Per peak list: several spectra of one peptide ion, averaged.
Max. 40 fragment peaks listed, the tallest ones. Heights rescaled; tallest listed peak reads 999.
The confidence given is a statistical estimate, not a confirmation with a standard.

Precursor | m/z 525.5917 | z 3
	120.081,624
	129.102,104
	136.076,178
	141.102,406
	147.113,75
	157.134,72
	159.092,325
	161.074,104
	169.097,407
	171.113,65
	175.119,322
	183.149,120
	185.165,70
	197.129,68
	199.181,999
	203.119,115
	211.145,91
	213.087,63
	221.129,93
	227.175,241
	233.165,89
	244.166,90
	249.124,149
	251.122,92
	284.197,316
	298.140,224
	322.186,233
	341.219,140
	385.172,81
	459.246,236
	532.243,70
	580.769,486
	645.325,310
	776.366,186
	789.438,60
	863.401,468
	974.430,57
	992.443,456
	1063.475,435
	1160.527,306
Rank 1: LIGMPAESMWHFR
ID confidence: very strong, 99%
Modifications: none | Calculated mass: 1573.7534 Da | Share of listed intensity explained: 80% | Residues the ladder does not order: none
Assignments:
	120.081,624 "imm(F)"
	129.102,104 "unknown"
	136.076,178 "unknown"
	141.102,406 "internal PA-CO"
	147.113,75 "unknown"
	157.134,72 "unknown"
	159.092,325 "imm(W)"
	161.074,104 "unknown"
	169.097,407 "internal PA"
	171.113,65 "internal IG"
	175.119,322 "y1"
	183.149,120 "unknown"
	185.165,70 "unknown"
	197.129,68 "unknown"
	199.181,999 "a2"
	203.119,115 "unknown"
	211.145,91 "unknown"
	213.087,63 "unknown"
	221.129,93 "unknown"
	227.175,241 "b2"
	233.165,89 "unknown"
	244.166,90 "unknown"
	249.124,149 "unknown"
	251.122,92 "unknown"
	284.197,316 "b3"
	298.140,224 "internal PAE"
	322.186,233 "y2"
	341.219,140 "unknown"
	385.172,81 "internal PAES"
	459.246,236 "y3"
	532.243,70 "y8++"
	580.769,486 "y9++"
	645.325,310 "y4"
	776.366,186 "y5"
	789.438,60 "unknown"
	863.401,468 "y6"
	974.430,57 "y7-H2O"
	992.443,456 "y7"
	1063.475,435 "y8"
	1160.527,306 "y9"

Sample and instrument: Species sampled: Escherichia coli. How were the ions fragmented? By HCD.